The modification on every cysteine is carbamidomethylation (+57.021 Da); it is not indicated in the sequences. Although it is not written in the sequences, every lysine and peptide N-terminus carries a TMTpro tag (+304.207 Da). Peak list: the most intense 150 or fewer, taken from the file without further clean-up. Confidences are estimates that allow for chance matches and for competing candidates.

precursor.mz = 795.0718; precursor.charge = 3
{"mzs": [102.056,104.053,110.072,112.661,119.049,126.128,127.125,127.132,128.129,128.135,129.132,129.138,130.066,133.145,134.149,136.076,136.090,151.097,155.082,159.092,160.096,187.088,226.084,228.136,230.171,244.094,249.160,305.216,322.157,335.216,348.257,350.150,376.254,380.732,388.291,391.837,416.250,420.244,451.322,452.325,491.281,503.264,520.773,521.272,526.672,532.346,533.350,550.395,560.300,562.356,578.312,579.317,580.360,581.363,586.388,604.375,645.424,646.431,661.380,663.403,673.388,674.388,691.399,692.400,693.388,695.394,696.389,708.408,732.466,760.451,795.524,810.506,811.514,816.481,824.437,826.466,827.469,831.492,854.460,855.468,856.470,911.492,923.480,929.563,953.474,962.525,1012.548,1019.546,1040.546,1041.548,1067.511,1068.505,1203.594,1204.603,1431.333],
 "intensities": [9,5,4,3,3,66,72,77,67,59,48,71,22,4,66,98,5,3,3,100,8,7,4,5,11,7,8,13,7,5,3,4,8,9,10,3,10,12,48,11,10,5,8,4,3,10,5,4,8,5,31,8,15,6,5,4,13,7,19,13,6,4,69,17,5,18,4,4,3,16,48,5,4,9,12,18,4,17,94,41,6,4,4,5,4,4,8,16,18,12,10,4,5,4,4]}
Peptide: DASLYWYINEEDEK
Reliability: 0.99
Not ruled out: none close
PTMs: only the fixed ones | Molecular formula: C96[13C]14H161N19[15N]4O35 | Precursor mass error: +2.5 ppm | Intensity explained: 78% | Bond coverage: 13 of 13 | From protein: Connector enhancer of kinase suppressor of ras 2 (Cnksr2, Q80YA9) | Protein positions: 600-613 | Protein's organism: Mus musculus | Residues whose order the peaks leave open: none
Peak identities: 102.056: E immonium; 126.128: reporter ion; 127.125: reporter ion; 127.132: reporter ion; 128.129: reporter ion; 128.135: reporter ion; 129.132: reporter ion; 129.138: reporter ion; 133.145: reporter ion; 134.149: reporter ion; 136.076: Y immonium; 159.092: W immonium; 160.096: W immonium+i; 226.084: int. NE-H2O; 228.136: int. IN; 244.094: int. NE; 305.216: cleaved tag; 322.157: int. YW-CO; 350.150: int. YW; 420.244: b(1); 451.322: y(1); 452.325: y(1)+i; 491.281: b(2); 560.300: b(3)-H2O; 562.356: y(2)-H2O; 578.312: b(3); 579.317: b(3)+i; 580.360: y(2); 581.363: y(2)+i; 663.403: a(4); 673.388: b(4)-H2O; 674.388: b(4)-H2O+i; 691.399: b(4); 692.400: b(4)+i; 695.394: y(3); 824.437: y(4); 826.466: a(5); 827.469: a(5)+i; 854.460: b(5); 855.468: b(5)+i; 856.470: b(5)+2i; 953.474: y(5); 1012.548: a(6); 1040.546: b(6); 1041.548: b(6)+i; 1067.511: y(6); 1203.594: b(7); 1204.603: b(7)+i

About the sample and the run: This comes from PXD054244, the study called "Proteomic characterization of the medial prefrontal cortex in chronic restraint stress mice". Species sampled: Mus musculus. Enzymatic digestion was performed using trypsin. Instrument for these spectra: Orbitrap Fusion Lumos.